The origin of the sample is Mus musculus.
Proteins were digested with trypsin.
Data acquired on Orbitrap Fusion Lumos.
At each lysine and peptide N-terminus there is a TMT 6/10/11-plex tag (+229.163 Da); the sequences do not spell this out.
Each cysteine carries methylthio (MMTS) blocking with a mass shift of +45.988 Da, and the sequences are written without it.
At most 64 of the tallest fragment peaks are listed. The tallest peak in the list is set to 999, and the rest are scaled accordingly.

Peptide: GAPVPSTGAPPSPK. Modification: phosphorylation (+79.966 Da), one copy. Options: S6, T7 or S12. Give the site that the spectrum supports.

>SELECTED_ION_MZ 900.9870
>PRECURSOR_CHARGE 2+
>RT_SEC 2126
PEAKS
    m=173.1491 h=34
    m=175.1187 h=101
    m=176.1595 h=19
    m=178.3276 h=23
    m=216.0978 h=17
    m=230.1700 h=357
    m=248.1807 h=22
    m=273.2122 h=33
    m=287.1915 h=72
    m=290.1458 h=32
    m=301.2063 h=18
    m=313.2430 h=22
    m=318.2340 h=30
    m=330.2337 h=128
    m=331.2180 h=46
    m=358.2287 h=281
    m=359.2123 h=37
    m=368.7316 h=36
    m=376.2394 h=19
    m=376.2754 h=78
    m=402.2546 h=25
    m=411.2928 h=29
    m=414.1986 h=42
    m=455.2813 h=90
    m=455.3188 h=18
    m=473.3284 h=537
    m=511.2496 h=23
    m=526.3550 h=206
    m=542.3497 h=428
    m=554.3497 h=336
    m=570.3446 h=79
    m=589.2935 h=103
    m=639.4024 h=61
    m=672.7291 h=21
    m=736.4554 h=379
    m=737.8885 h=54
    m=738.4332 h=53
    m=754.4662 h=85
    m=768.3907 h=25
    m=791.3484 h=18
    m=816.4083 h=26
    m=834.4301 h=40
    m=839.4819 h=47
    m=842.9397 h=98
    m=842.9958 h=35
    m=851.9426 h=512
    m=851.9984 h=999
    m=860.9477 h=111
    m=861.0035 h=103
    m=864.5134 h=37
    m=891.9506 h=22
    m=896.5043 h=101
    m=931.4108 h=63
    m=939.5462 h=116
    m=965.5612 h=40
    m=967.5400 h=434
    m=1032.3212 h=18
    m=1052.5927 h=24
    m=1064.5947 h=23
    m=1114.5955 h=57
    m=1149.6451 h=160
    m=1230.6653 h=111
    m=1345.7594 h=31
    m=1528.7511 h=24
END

The modification is placed on S12, which gives GAPVPSTGAPPS[Phospho]PK. The site that agrees with b7 at 839.4819, b8 at 896.5043 and b9 at 967.5400 is S12 and not T7. A fit to b6 at 738.4332, b8 at 896.5043 and b9 at 967.5400 is obtained with S12 and not with S6.

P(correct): 99%
Fragment assignments: 852.00 (precursor-H3PO4^2+); 473.33 (y2); 967.54 (b9); 542.35 (y3-H3PO4); 736.46 (y5-H3PO4); 230.17 (intact tag); 554.35 (b4); 358.23 (b2); 526.36 (a4); 1149.65 (y10-H3PO4); 330.23 (a2); 939.55 (a9); 1230.67 (b12-H3PO4); 896.50 (b8); 455.28 (b3); 376.28 (y1); 287.19 (b1); 639.40 (y4-H3PO4); 738.43 (b6); 839.48 (b7); 414.20 (int(PSTGA)); 834.43 (y5); 965.56 (y8-H3PO4); 864.51 (y7-H3PO4); 1345.76 (y12-H3PO4); 1052.59 (y9-H3PO4); 1064.59 (b10); 511.25 (int(PSTGAP)); 455.32 (y2-H2O)